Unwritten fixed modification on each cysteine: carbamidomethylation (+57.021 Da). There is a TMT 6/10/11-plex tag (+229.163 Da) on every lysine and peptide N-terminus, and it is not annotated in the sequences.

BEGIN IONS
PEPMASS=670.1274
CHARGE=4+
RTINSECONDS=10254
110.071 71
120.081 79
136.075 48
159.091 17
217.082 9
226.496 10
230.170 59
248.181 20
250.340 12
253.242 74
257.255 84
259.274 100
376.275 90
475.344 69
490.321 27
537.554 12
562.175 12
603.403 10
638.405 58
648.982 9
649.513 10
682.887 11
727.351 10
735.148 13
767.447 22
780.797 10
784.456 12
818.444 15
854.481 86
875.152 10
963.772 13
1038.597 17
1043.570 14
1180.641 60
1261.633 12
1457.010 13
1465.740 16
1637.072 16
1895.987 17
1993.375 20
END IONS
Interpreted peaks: 376.28 = y1 +K; 475.34 = y2 +V; 638.41 = y3 +Y; 767.45 = y4 +E; 854.48 = y5 +S; 1038.60 = y7 +AL; 1043.57 = b7; 1180.64 = b8 +H; 682.89 = b10^2 +IA; 217.08 = internal SE; 110.07 = Imm-H; 120.08 = Imm-F; 136.08 = Imm-Y; 230.17 = tag ion
Proposed peptide: FDRPGQLHIAFQALSEYVK [firm]
PTMs: only the fixed ones
Formula: C119[13C]8H195N29[15N]2O32
Monoisotopic mass: 2676.4794 Da
Explained intensity: 55%
Cleavages seen: 9 of 18
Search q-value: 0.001
From protein: E1 ubiquitin-activating enzyme (MGAL_10B049942, A0A8B6GA17)
Organism: Mytilus galloprovincialis
Observed mass: 2676.480 Da

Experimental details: Source species: Mytilus galloprovincialis. Sample details: run type: fraction series; material: gills; mixed conditions: control, solvent control (acetone) and TDCPP 10 µg/L at 7 and 28 days; extract: high pH reversed-phase peptide fraction; fraction: fraction 8. Digestion of the proteins employed trypsin. The instrument used was LTQ Orbitrap Elite.